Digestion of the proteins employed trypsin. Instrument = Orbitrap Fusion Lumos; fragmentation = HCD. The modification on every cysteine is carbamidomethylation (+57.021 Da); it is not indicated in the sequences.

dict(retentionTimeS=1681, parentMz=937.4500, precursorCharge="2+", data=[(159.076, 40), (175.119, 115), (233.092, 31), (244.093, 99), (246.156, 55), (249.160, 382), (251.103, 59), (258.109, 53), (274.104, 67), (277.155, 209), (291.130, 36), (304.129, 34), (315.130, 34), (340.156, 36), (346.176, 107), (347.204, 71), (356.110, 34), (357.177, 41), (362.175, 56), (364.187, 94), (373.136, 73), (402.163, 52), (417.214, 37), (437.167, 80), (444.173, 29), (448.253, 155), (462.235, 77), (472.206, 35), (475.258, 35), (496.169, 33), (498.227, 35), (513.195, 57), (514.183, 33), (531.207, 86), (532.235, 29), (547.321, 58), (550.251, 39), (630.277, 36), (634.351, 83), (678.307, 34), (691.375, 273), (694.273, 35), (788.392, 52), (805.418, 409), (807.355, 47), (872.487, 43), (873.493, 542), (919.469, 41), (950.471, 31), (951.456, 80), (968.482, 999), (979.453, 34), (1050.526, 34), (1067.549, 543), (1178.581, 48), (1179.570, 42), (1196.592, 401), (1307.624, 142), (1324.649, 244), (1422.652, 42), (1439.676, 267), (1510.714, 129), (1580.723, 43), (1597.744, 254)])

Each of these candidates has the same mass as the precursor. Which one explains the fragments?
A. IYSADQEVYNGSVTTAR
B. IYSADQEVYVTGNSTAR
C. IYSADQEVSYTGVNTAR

A (IYSADQEVYNGSVTTAR).

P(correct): 99%
Ions assigned: int. SA 159.076; y1 175.119; int. YS-18 233.092; int. DQ 244.093; y2 246.156; a2 249.160; int. YS 251.103; int. QE 258.109; int. SAD 274.104; b2 277.155; int. ADQ 315.130; b3-18 346.176; y3 347.204; int. QEV 357.177; b3 364.187; int. DQE 373.136; int. SADQ 402.163; b4-18 417.214; int. YSAD 437.167; int. ADQE 444.173; y4 448.253; int. DQEV 472.206; b5-18 532.235; y5 547.321; b5 550.251; y6 634.351; b6 678.307; y7 691.375; y8-17 788.392; y8 805.418; b7 807.355; y9-18 950.471; y9-17 951.456; y9 968.482; y10-17 1050.526; y10 1067.549; y11-18 1178.581; y11-17 1179.570; y11 1196.592; y12-17 1307.624; y12 1324.649; y13-17 1422.652; y13 1439.676; y14 1510.714; y15-17 1580.723; y15 1597.744